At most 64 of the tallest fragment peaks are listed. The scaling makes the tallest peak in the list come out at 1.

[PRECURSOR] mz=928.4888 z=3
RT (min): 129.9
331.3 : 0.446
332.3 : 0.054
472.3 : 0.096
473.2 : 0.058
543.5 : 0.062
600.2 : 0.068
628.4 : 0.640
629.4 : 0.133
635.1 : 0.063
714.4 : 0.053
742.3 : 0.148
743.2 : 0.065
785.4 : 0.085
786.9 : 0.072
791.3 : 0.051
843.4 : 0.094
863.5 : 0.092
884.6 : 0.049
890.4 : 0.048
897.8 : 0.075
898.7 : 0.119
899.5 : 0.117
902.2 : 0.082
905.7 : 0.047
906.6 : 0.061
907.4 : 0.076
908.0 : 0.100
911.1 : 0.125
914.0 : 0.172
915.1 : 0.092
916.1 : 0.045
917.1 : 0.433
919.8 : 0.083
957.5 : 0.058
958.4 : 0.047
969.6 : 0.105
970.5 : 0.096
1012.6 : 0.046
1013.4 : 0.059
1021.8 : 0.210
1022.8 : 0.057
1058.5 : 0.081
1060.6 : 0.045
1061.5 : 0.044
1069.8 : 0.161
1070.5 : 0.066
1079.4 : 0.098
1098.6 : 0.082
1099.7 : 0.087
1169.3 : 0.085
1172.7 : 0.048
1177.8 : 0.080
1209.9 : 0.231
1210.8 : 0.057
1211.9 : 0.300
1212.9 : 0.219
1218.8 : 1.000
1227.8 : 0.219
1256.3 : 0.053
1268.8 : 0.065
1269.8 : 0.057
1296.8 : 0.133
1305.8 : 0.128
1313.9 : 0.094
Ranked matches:
#1 (tmt)-TGIVNALAELGGDGNNTNTNPTVGVR (secure)
Monoisotopic mass: 2782.4412 Da; Precursor mass error: +1.2 ppm; Intensity explained: 46%; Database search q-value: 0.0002; Source protein: Intraflagellar transport protein 22 (PAPYR_3346, A0ABQ8UUC7); Protein positions: 23-48; Organism: Paratrimastix pyriformis; Order not shown by the fragments: T1-N5, G12-N15, N18-T19, P21-T22, V23-R26
Fragment matches: 331.3 y3 or b1, 628.4 y6, 629.4 y6 isotope, 714.4 b5, 742.3 y7, 743.2 y7 isotope, 785.4 b6, 786.9 y16++, 843.4 y8 or y17++, 863.5 b16++, 898.7 b7, 908.0 y18++, 914.0 b17++, 957.5 y9, 969.6 b8, 1012.6 b19-H2O++, 1021.8 b19++, 1058.5 y10, 1069.8 b20-H2O++, 1098.6 b9, 1172.7 y11, 1177.8 b22++, 1211.9 b10, 1212.9 b10 isotope, 1268.8 b11, 1269.8 b11 isotope

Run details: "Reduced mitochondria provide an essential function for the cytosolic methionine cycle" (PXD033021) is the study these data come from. Organism: Paratrimastix pyriformis. Recorded for this sample: material: cells; tmt channels: differential centrifugation subcellular fractions (LOPIT). Enzymatic digestion was performed using trypsin. Spectra were recorded on Orbitrap Fusion using CID fragmentation. MS2 resolution: low (0.5 m/z tolerance).